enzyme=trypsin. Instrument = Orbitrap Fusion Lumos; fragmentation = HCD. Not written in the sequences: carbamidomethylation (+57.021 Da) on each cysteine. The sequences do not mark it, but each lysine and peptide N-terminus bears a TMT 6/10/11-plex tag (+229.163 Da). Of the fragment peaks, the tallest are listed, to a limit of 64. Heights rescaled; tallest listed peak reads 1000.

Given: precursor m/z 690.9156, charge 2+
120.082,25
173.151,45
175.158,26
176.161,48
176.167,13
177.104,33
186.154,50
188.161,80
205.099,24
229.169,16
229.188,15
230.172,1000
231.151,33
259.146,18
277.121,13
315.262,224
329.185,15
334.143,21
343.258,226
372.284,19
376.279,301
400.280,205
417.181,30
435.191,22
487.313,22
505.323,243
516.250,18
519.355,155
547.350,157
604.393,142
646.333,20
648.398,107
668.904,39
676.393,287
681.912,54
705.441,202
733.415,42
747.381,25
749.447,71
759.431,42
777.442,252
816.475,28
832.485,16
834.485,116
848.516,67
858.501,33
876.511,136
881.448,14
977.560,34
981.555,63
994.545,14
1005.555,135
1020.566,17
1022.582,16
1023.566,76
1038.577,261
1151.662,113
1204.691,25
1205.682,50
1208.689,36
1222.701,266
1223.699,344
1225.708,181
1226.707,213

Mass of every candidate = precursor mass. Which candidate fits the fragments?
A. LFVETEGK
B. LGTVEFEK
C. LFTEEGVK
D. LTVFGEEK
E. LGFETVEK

E, LGFETVEK. Count the b and y ions that match: 4 for A, 8 for B, 4 for C, 6 for D and 14 for E.

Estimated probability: 99%
Explained peaks: 120.082 immonium F, 177.104 internal GF-CO, 205.099 internal GF, 230.172 intact tag, 277.121 internal FE, 315.262 a1, 334.143 internal GFE, 343.258 b1, 372.284 a2, 376.279 y1, 400.280 b2, 435.191 internal GFET, 487.313 y2-H2O, 505.323 y2, 519.355 a3, 547.350 b3, 604.393 y3, 648.398 a4, 676.393 b4, 681.912 p-H2O^2, 705.441 y4, 749.447 a5, 759.431 b5-H2O, 777.442 b5, 816.475 y5-H2O, 834.485 y5, 848.516 a6, 858.501 b6-H2O, 876.511 b6, 977.560 a7, 981.555 y6, 1005.555 b7, 1020.566 y7-H2O, 1038.577 y7